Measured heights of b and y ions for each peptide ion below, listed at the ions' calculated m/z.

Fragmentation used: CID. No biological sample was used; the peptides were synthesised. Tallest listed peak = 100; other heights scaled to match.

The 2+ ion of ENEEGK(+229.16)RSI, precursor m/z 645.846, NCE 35
244.093 (2) [b2]
373.135 (18) [b3]
375.235 (8) [y3]
395.261 (71) [y5++]
459.782 (66) [y6++]
502.178 (3) [b4]
524.303 (23) [y7++]
536.783 (47) [b7++]
559.199 (8) [b5]
580.299 (77) [b8++]
581.325 (100) [y8++]
789.514 (8) [y5]
916.457 (6) [b6]
918.557 (3) [y6]
1047.600 (2) [y7]

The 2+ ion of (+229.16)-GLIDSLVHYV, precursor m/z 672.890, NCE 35
281.150 (2) [y2]
400.276 (3) [b2]
418.208 (14) [y3]
513.360 (2) [b3]
517.277 (2) [y4]
529.798 (1) [y9++]
532.819 (100) [b8++]
614.350 (57) [b9++]
628.387 (16) [b4]
630.361 (2) [y5]
715.419 (3) [b5]
717.393 (6) [y6]
828.503 (13) [b6]
927.571 (59) [b7]
1064.630 (4) [b8]

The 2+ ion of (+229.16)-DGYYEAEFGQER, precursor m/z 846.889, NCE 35
304.162 (2) [y2]
345.197 (74) [b1]
402.219 (10) [b2]
432.220 (2) [y3]
489.242 (8) [y4]
565.282 (22) [b3]
636.310 (68) [y5]
728.345 (27) [b4]
765.353 (7) [y6]
836.390 (33) [y7]
857.388 (34) [b5]
928.425 (22) [b6]
965.432 (14) [y8]
1057.468 (68) [b7]
1128.496 (21) [y9]
1204.536 (18) [b8]
1261.557 (6) [b9]
1291.559 (3) [y10]
1348.580 (100) [y11]
1389.616 (7) [b10]
1518.659 (14) [b11]

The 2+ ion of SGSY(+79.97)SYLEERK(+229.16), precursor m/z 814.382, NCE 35
376.276 (86) [y1]
452.277 (8) [y5++]
475.122 (9) [b4]
532.377 (68) [y2]
533.808 (38) [y6++]
562.154 (8) [b5]
577.324 (27) [y7++]
626.748 (10) [b10++]
661.419 (91) [y3]
698.839 (20) [y8++]
725.218 (20) [b6]
742.355 (100) [y9++]
770.866 (59) [y10++]
790.462 (80) [y4]
838.302 (7) [b7]
903.546 (22) [y5]
967.344 (9) [b8]
1066.609 (16) [y6]
1096.387 (14) [b9]
1153.641 (16) [y7]
1252.488 (44) [b10]
1396.671 (2) [y8]

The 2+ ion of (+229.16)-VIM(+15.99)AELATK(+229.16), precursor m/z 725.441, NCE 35
329.239 (100) [b1]
331.226 (2) [y4++]
376.276 (56) [y1]
442.323 (74) [b2]
477.323 (77) [y2]
548.361 (76) [y3]
561.326 (2) [y8++]
589.358 (28) [b3]
660.395 (25) [b4]
661.445 (91) [y4]
789.438 (53) [b5]
790.487 (58) [y5]
861.524 (63) [y6]
902.522 (32) [b6]
973.559 (33) [b7]
1008.560 (52) [y7]
1074.607 (18) [b8]
1121.644 (58) [y8]

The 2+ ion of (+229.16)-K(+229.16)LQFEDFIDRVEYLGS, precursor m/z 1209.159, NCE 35
587.428 (31) [b1]
599.809 (1) [y10++]
700.512 (14) [b2]
740.434 (7) [b8++]
795.378 (1) [y13++]
797.948 (12) [b9++]
823.431 (100) [y7]
828.571 (22) [b3]
859.407 (1) [y14++]
875.998 (19) [b10++]
925.532 (10) [b11++]
938.458 (8) [y8]
975.639 (24) [b4]
990.054 (41) [b12++]
1051.542 (8) [y9]
1071.585 (46) [b13++]
1104.682 (38) [b5]
1128.127 (25) [b14++]
1156.638 (30) [b15++]
1198.610 (35) [y10]
1219.709 (92) [b6]
1313.637 (22) [y11]
1366.777 (9) [b7]
1442.680 (6) [y12]
1479.861 (8) [b8]
1589.748 (11) [y13]
1594.888 (76) [b9]
1717.807 (4) [y14]
1830.891 (17) [y15]

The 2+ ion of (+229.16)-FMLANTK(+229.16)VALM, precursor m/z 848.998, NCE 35
377.239 (10) [b1]
508.279 (15) [b2]
621.363 (16) [b3]
632.878 (38) [b7++]
660.883 (1) [y10++]
682.412 (57) [b8++]
692.400 (11) [b4]
717.931 (100) [b9++]
774.473 (77) [b10++]
790.506 (5) [y5]
806.443 (7) [b5]
891.553 (6) [y6]
907.491 (4) [b6]
1005.596 (11) [y7]
1076.634 (17) [y8]
1189.718 (11) [y9]
1264.749 (1) [b7]
1320.758 (10) [y10]

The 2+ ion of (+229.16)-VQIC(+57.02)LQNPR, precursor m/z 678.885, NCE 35
272.172 (18) [y2]
329.239 (40) [b1]
386.215 (7) [y3]
457.297 (46) [b2]
514.273 (11) [y4]
570.381 (27) [b3]
627.357 (13) [y5]
730.412 (28) [b4]
787.388 (41) [y6]
843.496 (22) [b5]
900.472 (38) [y7]
971.555 (40) [b6]
1028.531 (100) [y8]
1085.598 (55) [b7]
1182.650 (5) [b8]

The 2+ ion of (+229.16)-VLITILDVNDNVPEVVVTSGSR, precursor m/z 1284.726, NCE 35
442.323 (20) [b2]
507.252 (6) [y5]
555.407 (23) [b3]
606.321 (9) [y6]
622.336 (3) [y12++]
656.454 (26) [b4]
705.389 (14) [y7]
736.871 (6) [y14++]
769.539 (26) [b5]
786.405 (3) [y15++]
804.457 (14) [y8]
882.623 (29) [b6]
900.460 (6) [y17++]
933.500 (17) [y9]
957.002 (6) [y18++]
997.649 (71) [b7]
1007.526 (11) [y19++]
1030.553 (94) [y10]
1064.068 (14) [y20++]
1096.718 (43) [b8]
1120.610 (14) [y21++]
1129.621 (20) [y11]
1210.761 (26) [b9]
1243.664 (100) [y12]
1325.788 (23) [b10]
1358.691 (14) [y13]
1439.831 (17) [b11]
1472.734 (31) [y14]
1538.899 (57) [b12]
1571.802 (46) [y15]
1635.952 (6) [b13]
1686.829 (31) [y16]
1764.995 (6) [b14]
1799.913 (23) [y17]
1864.063 (6) [b15]
1912.997 (11) [y18]
1963.131 (6) [b16]